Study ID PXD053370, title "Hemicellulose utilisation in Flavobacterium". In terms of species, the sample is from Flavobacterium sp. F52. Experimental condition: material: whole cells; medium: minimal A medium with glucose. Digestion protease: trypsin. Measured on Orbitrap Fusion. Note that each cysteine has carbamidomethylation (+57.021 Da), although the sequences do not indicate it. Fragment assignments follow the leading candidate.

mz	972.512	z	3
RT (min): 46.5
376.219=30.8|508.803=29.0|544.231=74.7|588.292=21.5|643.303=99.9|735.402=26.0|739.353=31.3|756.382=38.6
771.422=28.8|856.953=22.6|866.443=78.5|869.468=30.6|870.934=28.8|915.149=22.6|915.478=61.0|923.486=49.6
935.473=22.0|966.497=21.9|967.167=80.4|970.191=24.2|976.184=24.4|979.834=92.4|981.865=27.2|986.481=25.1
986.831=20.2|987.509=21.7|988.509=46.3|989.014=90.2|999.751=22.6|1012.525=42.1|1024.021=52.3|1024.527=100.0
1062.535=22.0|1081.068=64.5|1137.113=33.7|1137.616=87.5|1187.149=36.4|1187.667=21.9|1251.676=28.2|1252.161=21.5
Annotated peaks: [(866.44, "y15^2+"), (988.51, "y17^2+"), (1024.02, "y18^2+"), (1137.11, "y20^2+"), (915.15, "y24^3+"), (544.23, "b5"), (643.30, "b6"), (756.38, "b7"), (869.47, "b8"), (739.35, "b7-17"), (923.49, "b9-17"), (1062.54, "b19-18^2+"), (966.50, "parent-18^3+"), (915.48, "y24^3+ isotope"), (989.01, "y17^2+ isotope"), (1024.53, "y18^2+ isotope"), (1137.62, "y20^2+ isotope")]
Peptide matches:
1. TANQEVLLAMLPVLDDFDRATVEINK | low, 60%